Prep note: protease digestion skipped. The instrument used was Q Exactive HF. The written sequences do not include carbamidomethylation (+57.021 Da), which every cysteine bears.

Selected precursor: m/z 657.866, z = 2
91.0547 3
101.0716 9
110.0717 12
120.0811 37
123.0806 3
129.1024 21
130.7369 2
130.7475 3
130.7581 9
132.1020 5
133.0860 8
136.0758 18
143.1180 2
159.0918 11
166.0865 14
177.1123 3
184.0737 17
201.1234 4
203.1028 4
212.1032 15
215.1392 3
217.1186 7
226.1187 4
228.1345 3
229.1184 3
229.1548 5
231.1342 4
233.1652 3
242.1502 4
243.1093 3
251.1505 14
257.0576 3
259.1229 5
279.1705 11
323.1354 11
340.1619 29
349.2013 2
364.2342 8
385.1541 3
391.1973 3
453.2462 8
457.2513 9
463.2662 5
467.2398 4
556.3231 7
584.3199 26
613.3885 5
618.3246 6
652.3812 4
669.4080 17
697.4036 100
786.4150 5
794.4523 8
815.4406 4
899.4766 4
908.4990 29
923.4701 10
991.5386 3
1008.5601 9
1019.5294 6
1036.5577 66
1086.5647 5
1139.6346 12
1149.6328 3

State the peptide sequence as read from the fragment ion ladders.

Precursor neutral mass is 1313.717 Da (m/z 657.866, charge state 2+).

The y series is read from the C-terminus and starts from water plus a proton (19.018):
y1 166.0865: +147.0687 = F
y2 279.1705: +113.0840 = L/I
y ion 618.3246: +339.1541 = a stretch of undetermined residues
From the end of the y ladder to the whole peptide (MH+): 696.40 = a stretch of undetermined residues

b series (read from the N-terminus; start 1.007, a proton):
b2 251.1505: +250.1432 = maybe H + L/I; order not shown
b3 364.2342: +113.0837 = L/I
b5 584.3199: +220.0857 = maybe G + Y; order not shown
b6 697.4036: +113.0837 = L/I
b7 794.4523: +97.0487 = P
b8 908.4990: +114.0467 = N
b9 1036.5577: +128.0587 = Q
b10 1149.6328: +113.0751 = L/I
Subtracting water and the last b ion from MH+: 147.08 = F

Putting the steps together: [250.1432]L[220.0857]LPNQLF. This is not a full sequence. Leu and Ile weigh the same, so both are written L.

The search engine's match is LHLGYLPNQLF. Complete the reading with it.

LH accounts for the 250.1432 gap (calc. 250.143).
GY accounts for the 220.0857 gap (calc. 220.085).
Peptide mass: 1313.713 Da (calculated).

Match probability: 99%
Matched peaks:
166.0865 → y1 +F
279.1705 → y2 +L
618.3246 → y5 +PNQ
251.1505 → b2 +LH
364.2342 → b3 +L
584.3199 → b5 +GY
697.4036 → b6 +L
349.2013 → b6²⁺
794.4523 → b7 +P
908.4990 → b8 +N
1036.5577 → b9 +Q
1149.6328 → b10 +L
1019.5294 → b9-NH3
556.3231 → a5
669.4080 → a6
1008.5601 → a9
212.1032 → PN internal
242.1502 → QL internal
243.1093 → NQ internal
340.1619 → PNQ internal
453.2462 → LPNQ internal
101.0716 → imm(Q)
110.0717 → imm(H)
120.0811 → imm(F)
136.0758 → imm(Y)